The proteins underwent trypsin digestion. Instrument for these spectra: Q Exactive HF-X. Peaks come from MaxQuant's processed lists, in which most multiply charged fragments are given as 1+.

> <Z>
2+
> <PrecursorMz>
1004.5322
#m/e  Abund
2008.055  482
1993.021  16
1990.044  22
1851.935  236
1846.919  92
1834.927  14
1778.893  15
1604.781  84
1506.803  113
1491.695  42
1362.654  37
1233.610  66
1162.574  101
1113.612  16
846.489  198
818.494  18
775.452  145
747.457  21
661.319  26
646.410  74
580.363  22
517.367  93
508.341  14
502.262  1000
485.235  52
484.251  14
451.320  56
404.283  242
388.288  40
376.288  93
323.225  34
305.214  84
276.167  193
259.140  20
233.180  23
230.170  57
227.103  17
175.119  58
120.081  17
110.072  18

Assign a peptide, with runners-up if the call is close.
(+304.21)-VIEEAPSTFLDPETR, 99%

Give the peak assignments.
175.119 (y1), 276.167 (y2), 502.262 (y4), 1162.574 (y10), 1233.610 (y11), 1362.654 (y12), 1491.695 (y13), 1604.781 (y14), 404.283 (b1), 517.367 (b2), 646.410 (b3), 775.452 (b4), 846.489 (b5), 1506.803 (b11), 259.140 (y2-NH3), 484.251 (y4-H2O), 485.235 (y4-NH3), 1113.612 (b8-H2O), 376.288 (a1), 747.457 (a4), 818.494 (a5), 2008.055 (precursor), 227.103 (int. PE), 661.319 (int. PSTFLD), 120.081 (imm. F), 305.214 (intact tag)